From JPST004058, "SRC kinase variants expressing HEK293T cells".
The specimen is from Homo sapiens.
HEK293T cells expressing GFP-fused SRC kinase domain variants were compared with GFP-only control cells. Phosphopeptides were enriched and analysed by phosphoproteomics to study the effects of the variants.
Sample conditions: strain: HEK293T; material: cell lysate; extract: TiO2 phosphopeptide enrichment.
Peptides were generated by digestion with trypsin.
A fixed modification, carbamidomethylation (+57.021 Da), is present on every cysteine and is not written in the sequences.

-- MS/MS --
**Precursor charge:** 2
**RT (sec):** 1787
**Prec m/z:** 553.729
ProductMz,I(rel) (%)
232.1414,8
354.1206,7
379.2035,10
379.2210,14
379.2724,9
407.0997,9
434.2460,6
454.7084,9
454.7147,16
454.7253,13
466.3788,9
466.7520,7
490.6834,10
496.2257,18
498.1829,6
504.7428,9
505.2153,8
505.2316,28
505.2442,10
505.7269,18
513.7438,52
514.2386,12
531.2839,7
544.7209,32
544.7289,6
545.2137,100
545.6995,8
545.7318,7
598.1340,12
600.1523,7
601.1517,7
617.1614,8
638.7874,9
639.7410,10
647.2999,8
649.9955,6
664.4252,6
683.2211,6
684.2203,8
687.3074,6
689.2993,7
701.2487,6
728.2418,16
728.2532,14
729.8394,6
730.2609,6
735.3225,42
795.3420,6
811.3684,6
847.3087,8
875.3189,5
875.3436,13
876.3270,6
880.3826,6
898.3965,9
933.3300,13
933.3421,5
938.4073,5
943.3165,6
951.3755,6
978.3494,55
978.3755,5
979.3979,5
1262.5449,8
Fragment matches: 232.1414 y2; 379.2035 y3; 735.3225 y5; 978.3494 y6; 728.2418 b4; 875.3189 b5; 354.1206 b2-H2O; 598.1340 b3-NH3; 504.7428 precursor-H3PO4++; 544.7209 precursor-H2O++; 545.2137 precursor-NH3++; 600.1523 int. Y(ph)Y(ph)L; 505.2442 precursor-H3PO4++ iso1; 876.3270 b5 iso1
Leading candidate: KY(ph)Y(ph)LFGR, firm, 99%
Modifications: phosphorylation on Y2 and phosphorylation on Y3 | Chemical formula: C47H69N11O16P2 | Calculated mass: 1105.4399 Da | Share of listed intensity explained: 40% | Backbone bonds with an ion: 4 of 6 | Source protein: Nuclear inhibitor of protein phosphatase 1 (PPP1R8, Q12972) | Residues: 47-53 | Taxon: Homo sapiens | Observed mass: 1105.443 Da